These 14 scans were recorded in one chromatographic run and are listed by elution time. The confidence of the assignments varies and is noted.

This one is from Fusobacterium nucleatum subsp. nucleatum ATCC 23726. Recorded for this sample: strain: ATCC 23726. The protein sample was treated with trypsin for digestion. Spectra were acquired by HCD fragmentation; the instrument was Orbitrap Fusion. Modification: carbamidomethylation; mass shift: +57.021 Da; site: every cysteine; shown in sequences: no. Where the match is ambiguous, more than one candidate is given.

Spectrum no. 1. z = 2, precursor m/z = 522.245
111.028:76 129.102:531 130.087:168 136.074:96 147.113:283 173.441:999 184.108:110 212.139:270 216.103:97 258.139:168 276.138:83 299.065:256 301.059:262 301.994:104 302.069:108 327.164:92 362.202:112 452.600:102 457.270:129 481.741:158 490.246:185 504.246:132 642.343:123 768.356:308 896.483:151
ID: M[+15.9949]KENYSQK
Confidence: 65%
Runners-up: something else, 35%
Fragment matches:
* 129.102 = y1-H2O+
* 130.087 = y1-NH3+
* 136.074 = immonium Y
* 147.113 = y1+
* 212.139 = b2-CH4SO+
* 276.138 = b2+
* 362.202 = y3+
* 490.246 = precursor-CH4SO++
* 768.356 = y6+

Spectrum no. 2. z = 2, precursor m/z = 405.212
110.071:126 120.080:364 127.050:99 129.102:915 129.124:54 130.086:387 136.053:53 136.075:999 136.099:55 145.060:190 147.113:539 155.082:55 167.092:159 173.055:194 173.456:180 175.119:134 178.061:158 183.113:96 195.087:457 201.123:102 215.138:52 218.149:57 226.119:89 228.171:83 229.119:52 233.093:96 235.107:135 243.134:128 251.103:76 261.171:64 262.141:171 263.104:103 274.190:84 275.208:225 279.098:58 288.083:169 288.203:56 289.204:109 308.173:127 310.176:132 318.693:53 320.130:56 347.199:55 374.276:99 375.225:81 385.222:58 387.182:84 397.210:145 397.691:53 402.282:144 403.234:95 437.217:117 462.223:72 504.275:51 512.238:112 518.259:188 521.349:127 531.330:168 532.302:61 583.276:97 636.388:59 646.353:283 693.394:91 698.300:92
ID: no reliable match

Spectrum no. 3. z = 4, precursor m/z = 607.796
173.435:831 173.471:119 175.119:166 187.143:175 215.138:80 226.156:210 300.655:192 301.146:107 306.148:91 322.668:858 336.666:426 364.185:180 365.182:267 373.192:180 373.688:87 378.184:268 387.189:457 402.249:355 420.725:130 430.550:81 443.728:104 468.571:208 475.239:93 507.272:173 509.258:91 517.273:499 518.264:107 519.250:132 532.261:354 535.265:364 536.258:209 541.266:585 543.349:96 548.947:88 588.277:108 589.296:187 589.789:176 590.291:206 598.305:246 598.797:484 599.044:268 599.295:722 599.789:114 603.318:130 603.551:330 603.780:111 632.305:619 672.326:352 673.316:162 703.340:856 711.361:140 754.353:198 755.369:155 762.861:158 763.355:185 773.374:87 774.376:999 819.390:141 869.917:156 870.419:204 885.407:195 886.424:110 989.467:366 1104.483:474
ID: unassigned

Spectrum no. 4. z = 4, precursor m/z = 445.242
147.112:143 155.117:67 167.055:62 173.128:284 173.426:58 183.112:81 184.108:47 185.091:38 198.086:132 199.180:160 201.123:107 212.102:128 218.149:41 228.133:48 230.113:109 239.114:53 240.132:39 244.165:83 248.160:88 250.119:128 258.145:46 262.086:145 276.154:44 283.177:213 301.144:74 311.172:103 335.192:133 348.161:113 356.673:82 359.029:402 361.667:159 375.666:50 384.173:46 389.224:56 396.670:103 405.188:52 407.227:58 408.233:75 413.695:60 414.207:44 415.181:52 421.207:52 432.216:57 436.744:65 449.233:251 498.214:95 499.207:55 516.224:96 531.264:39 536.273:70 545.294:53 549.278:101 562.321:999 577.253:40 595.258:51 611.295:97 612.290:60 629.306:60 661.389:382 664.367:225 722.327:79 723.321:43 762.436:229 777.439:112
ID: LVEEECKLLKLM[+15.9949]EK
Confidence: 90%
Intensity explained: 9%
Bond coverage: 5 of 13
Fragment matches:
* 147.112 = y1+
* 258.145 = y2-H2O+
* 276.154 = y2+
* 389.224 = y6++
* 536.273 = y4+
* 549.278 = b9-NH3++
* 664.367 = y5+

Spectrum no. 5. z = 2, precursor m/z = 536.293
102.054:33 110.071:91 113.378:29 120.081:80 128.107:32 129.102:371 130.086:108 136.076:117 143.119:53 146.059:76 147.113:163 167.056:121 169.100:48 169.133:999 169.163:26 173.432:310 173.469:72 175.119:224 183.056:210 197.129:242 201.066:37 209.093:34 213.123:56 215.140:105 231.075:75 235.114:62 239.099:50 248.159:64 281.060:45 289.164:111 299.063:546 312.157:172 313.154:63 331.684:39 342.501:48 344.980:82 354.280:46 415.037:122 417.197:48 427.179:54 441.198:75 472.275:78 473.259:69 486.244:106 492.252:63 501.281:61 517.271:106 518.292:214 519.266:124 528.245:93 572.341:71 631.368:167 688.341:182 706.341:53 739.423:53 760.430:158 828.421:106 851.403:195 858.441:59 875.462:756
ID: VPDLRNETK
Confidence: 40%
Runners-up: something else, 60%
Fragment matches:
* 102.054 = immonium E
* 129.102 = y1-H2O+
* 130.086 = y1-NH3+
* 147.113 = y1+
* 169.133 = a2+
* 197.129 = b2+
* 248.159 = y2+
* 312.157 = b3+
* 760.430 = y6+
* 858.441 = y7-NH3+
* 875.462 = y7+

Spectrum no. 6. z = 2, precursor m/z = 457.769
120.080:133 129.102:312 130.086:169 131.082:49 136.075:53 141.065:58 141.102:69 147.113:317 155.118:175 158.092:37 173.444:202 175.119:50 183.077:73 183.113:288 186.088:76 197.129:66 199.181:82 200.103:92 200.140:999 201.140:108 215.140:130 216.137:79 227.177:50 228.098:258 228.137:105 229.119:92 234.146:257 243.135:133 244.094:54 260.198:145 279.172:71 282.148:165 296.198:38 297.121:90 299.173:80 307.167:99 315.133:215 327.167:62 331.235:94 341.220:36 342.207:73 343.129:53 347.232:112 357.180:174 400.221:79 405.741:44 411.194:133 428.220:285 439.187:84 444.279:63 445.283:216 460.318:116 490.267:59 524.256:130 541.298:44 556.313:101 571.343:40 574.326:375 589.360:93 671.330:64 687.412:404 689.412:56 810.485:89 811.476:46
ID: NLIENAIK
Confidence: 95%
Intensity explained: 48%
Bond coverage: 6 of 7
Fragment matches:
* 129.102 = y1-H2O+
* 130.086 = y1-NH3+
* 147.113 = y1+
* 200.140 = a2+
* 228.137 = b2+
* 260.198 = y2+
* 297.121 = internal ENA-H2O
* 299.173 = internal NAI
* 315.133 = internal ENA
* 331.235 = y3+
* 341.220 = b3+
* 357.180 = internal IEN
* 428.220 = internal IENA
* 445.283 = y4+
* 556.313 = y5-H2O+
* 574.326 = y5+
* 687.412 = y6+

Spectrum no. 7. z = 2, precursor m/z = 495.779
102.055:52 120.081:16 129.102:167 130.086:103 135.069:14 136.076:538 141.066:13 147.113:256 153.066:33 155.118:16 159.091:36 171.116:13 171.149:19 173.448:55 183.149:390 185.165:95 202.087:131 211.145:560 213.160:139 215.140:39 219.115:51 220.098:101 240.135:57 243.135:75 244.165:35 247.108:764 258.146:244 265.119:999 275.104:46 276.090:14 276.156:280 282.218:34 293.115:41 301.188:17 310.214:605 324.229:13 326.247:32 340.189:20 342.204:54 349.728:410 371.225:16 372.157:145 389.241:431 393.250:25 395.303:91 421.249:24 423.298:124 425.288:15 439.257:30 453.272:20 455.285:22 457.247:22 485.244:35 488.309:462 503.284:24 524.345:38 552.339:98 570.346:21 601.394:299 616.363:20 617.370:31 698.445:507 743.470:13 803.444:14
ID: EYPLVIEK
Confidence: 95%
Intensity explained: 80%
Bond coverage: 6 of 7
Fragment matches:
* 102.055 = a1+
* 129.102 = y1-H2O+
* 130.086 = y1-NH3+
* 136.076 = immonium Y
* 147.113 = y1+
* 183.149 = internal PL-CO
* 185.165 = internal LV-CO
* 211.145 = internal PL
* 213.160 = internal LV
* 215.140 = internal IE-CO
* 243.135 = internal IE
* 258.146 = y2-H2O+
* 265.119 = a2+
* 275.104 = b2-H2O+
* 276.156 = y2+
* 293.115 = b2+
* 310.214 = internal PLV
* 326.247 = internal LVI
* 342.204 = internal VIE
* 349.728 = y6++
* 372.157 = b3-H2O+
* 389.241 = y3+
* 423.298 = internal PLVI
* 455.285 = internal LVIE
* 485.244 = b4-H2O+
* 488.309 = y4+
* 552.339 = internal PLVIE
* 601.394 = y5+
* 698.445 = y6+

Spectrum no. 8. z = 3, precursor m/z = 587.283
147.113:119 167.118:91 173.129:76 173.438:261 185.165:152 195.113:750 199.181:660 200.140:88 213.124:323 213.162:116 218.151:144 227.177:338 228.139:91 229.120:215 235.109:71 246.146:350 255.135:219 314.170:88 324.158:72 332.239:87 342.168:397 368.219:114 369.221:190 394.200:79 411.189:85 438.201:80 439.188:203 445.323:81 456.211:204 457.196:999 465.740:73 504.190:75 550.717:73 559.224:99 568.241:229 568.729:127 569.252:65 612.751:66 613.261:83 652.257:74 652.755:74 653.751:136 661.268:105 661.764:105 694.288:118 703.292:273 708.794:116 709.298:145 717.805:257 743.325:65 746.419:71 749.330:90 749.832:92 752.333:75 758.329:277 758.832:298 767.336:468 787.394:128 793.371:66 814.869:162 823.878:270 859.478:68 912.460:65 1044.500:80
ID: unknown

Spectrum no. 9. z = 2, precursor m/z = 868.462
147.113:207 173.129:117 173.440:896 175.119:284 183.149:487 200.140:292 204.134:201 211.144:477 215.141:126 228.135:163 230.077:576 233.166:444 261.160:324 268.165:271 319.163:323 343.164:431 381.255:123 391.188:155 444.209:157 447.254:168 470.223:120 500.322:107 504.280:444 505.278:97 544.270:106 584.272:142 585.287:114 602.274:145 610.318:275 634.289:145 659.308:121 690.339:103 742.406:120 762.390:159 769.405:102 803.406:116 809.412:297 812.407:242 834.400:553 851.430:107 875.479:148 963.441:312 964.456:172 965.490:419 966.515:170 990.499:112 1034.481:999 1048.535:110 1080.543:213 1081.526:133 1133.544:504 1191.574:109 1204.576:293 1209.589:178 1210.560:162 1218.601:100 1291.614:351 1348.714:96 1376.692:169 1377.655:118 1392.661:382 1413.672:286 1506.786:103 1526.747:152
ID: LPLGFENGVAQYKDGK
Confidence: 80%
Runners-up: something else, 20%
Fragment matches:
* 147.113 = y1+
* 183.149 = a2+
* 204.134 = y2+
* 211.144 = b2+
* 228.135 = internal GVA
* 268.165 = internal PLG
* 319.163 = y3+
* 381.255 = b4+
* 447.254 = y4+
* 610.318 = y5+
* 803.406 = y15-NH3++
* 809.412 = y7+
* 965.490 = y9+
* 1191.574 = y11-NH3+

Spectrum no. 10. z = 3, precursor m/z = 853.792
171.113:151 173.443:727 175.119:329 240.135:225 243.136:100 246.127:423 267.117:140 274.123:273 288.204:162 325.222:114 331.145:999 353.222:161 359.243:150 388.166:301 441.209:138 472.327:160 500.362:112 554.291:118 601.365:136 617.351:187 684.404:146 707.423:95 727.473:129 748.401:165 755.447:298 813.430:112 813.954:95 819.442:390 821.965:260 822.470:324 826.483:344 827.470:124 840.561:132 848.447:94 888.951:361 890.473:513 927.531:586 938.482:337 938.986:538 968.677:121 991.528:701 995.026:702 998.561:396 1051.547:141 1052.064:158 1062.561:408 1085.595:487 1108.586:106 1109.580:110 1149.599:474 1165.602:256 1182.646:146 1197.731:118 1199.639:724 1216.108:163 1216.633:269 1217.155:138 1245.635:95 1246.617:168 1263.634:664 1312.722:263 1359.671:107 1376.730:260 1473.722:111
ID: KTNNIIVGQNEDLFRDELIATR
Confidence: 90%
Intensity explained: 18%
Bond coverage: 7 of 21
Fragment matches:
* 175.119 = y1+
* 441.209 = b4-NH3+
* 554.291 = b5-NH3+
* 617.351 = y10++
* 684.404 = b6+
* 888.951 = y15++
* 938.482 = y16++
* 938.986 = y16++ isotope
* 995.026 = y17++
* 1108.586 = y19++
* 1165.602 = y20++
Probably mixed in: AVCLNSATAAM[+15.9949]ELALR (2+, m/z 853.93): b2+ 171.113, y2+ 288.204, b3+ 331.145, y3+ 359.243, y4+ 472.327, y5+ 601.365, y6+ 748.401, y7+ 819.442, y8+ 890.473, y9+ 991.528, y10+ 1062.561, y11+ 1149.599, y12+ 1263.634

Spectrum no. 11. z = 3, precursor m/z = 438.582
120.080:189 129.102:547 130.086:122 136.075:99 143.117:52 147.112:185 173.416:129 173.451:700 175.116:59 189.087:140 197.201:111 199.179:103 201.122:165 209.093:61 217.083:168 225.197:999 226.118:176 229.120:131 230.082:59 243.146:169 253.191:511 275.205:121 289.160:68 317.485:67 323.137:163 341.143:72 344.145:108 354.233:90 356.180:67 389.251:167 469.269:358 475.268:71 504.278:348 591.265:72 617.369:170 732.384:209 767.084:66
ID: no reliable match

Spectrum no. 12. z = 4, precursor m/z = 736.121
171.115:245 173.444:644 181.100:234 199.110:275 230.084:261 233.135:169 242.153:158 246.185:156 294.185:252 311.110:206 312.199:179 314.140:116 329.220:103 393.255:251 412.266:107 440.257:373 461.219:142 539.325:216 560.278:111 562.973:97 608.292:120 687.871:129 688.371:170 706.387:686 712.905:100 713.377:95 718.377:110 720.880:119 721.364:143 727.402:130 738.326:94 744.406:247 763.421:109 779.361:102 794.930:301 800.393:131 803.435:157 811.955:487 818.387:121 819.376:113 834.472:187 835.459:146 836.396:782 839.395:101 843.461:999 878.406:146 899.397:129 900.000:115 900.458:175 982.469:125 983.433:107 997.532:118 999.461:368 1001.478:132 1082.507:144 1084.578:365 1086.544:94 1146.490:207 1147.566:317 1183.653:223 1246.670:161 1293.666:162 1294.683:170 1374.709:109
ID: no reliable match

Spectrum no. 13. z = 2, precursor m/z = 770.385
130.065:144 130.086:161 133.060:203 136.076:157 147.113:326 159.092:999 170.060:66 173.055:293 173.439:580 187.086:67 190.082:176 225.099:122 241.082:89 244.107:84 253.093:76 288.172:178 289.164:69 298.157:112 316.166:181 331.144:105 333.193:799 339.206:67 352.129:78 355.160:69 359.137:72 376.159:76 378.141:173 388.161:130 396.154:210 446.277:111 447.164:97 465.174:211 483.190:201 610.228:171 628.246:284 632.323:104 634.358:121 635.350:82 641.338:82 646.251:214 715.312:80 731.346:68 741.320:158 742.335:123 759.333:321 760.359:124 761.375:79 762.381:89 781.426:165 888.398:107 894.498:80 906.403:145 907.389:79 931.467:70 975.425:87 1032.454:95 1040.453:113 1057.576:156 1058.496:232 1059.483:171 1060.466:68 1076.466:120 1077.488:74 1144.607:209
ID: no confident match

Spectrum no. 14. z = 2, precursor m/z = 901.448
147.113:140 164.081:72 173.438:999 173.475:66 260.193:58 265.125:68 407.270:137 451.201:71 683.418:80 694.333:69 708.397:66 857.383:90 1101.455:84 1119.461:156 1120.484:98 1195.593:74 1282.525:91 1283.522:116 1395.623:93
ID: no reliable match